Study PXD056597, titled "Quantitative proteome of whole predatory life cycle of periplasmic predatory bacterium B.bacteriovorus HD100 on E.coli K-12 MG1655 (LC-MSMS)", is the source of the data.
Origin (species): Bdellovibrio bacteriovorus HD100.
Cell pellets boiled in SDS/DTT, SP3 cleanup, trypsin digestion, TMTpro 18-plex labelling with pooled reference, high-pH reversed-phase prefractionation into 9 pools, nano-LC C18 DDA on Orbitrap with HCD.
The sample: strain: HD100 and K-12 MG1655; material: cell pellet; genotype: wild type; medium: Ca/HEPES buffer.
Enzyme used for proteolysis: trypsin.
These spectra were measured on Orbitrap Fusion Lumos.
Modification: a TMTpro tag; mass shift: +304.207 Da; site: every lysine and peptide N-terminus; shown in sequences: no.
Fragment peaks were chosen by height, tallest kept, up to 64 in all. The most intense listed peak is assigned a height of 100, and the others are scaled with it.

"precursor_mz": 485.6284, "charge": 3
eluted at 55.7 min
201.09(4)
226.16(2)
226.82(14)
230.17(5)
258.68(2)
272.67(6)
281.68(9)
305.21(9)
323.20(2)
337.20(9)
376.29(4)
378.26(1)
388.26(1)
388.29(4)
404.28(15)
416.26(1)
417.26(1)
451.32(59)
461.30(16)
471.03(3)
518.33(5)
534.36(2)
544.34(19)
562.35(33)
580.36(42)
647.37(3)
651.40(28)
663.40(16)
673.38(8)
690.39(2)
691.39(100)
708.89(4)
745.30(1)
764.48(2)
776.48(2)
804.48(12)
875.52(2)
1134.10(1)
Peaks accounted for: 451.32 = y1 +K, 226.16 = y1^2, 580.36 = y2 +E, 651.40 = y3 +A, 764.48 = y4 +L, 404.28 = b1 +V, 461.30 = b2 +G, 562.35 = b3 +T, 691.39 = b4 +E, 804.48 = b5 +L, 875.52 = b6 +A, 281.68 = y2-18^2, 544.34 = b3-18, 673.38 = b4-18, 376.29 = a1, 534.36 = a3, 663.40 = a4, 776.48 = a5, 201.09 = int(AE), 305.21 = intact tag
Candidates, best first:
1) VGTELAEK [0.99]
Mods: only the fixed ones
Calculated monoisotopic mass: 1453.8637 Da
Matched intensity: 86%
Bonds covered: 7 of 7
Protein's organism: Bdellovibrio bacteriovorus
Precursor neutral mass: 1453.863 Da
Order not shown by the fragments: none